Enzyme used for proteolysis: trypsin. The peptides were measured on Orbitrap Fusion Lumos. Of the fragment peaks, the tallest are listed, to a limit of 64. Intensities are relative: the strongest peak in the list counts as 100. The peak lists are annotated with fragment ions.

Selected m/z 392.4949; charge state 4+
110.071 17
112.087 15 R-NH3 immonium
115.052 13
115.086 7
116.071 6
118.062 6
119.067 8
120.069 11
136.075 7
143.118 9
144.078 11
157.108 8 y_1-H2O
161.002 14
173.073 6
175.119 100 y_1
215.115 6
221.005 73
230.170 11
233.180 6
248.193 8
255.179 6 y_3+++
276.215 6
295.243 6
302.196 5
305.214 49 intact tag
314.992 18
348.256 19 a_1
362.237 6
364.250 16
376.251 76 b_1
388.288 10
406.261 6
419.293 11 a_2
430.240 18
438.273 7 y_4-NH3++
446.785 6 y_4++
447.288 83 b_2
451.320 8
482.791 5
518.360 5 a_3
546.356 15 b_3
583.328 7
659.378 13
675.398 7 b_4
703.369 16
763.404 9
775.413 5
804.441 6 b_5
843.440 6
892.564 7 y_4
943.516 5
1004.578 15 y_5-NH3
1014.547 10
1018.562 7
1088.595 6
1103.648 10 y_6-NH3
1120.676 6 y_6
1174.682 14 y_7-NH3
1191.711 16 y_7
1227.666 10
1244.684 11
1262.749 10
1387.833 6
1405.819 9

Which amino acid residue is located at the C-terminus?
Arginine, R.

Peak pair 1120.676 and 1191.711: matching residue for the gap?
That is a gap of 71.035, so it matches alanine (A) (residue mass 71.037).

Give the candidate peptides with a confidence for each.
(tmtpro)-AAVEEK(tmtpro)RR
Conf.: 99%
Could also be: nothing close

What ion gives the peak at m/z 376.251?
It is b_1 at m/z 376.251: the first residue (A), charge 1+.

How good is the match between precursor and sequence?
The calculated value is m/z 392.4947, and the resulting error is +0.4 ppm.